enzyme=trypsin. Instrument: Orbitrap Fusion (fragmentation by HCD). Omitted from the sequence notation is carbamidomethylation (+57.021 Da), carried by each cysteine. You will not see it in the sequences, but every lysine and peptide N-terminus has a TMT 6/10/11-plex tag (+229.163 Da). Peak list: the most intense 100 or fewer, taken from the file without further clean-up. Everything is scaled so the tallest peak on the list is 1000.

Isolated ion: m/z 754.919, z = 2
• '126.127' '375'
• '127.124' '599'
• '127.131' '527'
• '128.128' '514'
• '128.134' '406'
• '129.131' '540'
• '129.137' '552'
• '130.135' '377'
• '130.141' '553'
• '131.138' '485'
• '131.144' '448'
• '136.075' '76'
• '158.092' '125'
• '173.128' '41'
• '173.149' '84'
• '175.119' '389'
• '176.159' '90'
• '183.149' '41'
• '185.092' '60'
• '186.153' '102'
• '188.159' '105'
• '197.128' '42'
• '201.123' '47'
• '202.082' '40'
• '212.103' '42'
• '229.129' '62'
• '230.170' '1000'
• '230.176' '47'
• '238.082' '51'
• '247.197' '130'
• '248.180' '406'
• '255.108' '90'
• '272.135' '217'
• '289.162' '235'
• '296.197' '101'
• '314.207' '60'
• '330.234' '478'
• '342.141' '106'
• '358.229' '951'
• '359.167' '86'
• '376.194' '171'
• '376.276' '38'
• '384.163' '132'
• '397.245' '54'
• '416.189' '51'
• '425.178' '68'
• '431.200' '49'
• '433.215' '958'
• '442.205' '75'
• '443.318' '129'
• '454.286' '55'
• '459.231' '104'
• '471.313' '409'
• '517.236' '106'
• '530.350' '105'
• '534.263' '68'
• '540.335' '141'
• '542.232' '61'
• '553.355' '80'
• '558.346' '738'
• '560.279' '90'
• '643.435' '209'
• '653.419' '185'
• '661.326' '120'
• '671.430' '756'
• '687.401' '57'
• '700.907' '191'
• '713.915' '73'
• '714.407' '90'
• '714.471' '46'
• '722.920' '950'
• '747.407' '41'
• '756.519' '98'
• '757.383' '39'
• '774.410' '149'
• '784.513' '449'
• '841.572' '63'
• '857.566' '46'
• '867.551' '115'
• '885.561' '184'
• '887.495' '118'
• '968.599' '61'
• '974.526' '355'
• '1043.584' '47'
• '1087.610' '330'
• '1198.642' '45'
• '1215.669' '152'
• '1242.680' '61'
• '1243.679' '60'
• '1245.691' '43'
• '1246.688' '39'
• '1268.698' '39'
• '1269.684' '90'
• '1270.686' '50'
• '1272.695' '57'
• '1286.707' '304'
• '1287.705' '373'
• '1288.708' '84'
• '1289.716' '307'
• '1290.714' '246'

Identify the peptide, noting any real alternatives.
QLSLLTTM[+15.9949]SNR
Certainty: 99%

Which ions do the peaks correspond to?
175.119 = y(1), 289.162 = y(2), 376.194 = y(3), 358.229 = b(1), 471.313 = b(2), 558.346 = b(3), 671.430 = b(4), 784.513 = b(5), 885.561 = b(6), 158.092 = y(1)-NH3, 272.135 = y(2)-NH3, 359.167 = y(3)-NH3, 459.231 = y(4)-CH4SO, 560.279 = y(5)-CH4SO, 661.326 = y(6)-CH4SO, 774.410 = y(7)-CH4SO, 887.495 = y(8)-CH4SO, 974.526 = y(9)-CH4SO, 1087.610 = y(10)-CH4SO, 454.286 = b(2)-NH3, 540.335 = b(3)-H2O, 653.419 = b(4)-H2O, 867.551 = b(6)-H2O, 968.599 = b(7)-H2O, 330.234 = a(1), 443.318 = a(2), 530.350 = a(3), 643.435 = a(4), 756.519 = a(5), 857.566 = a(6), 722.920 = precursor-CH4SO++, 296.197 = int. LSL-H2O, 314.207 = int. LSL, 230.170 = tag ion, 126.127 = reporter, 127.124 = reporter, 127.131 = reporter, 128.128 = reporter, 128.134 = reporter, 129.131 = reporter, 129.137 = reporter, 130.135 = reporter, 130.141 = reporter, 131.138 = reporter, 131.144 = reporter

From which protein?
Vitamin D-binding protein (Gc, A0A8I5ZW66), residues 202 to 212.

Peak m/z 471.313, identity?
The peak at m/z 471.313 comes from b(2), that is, the first 2 residues (QL), charge 1+.

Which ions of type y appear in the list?
y1, y2 and y3.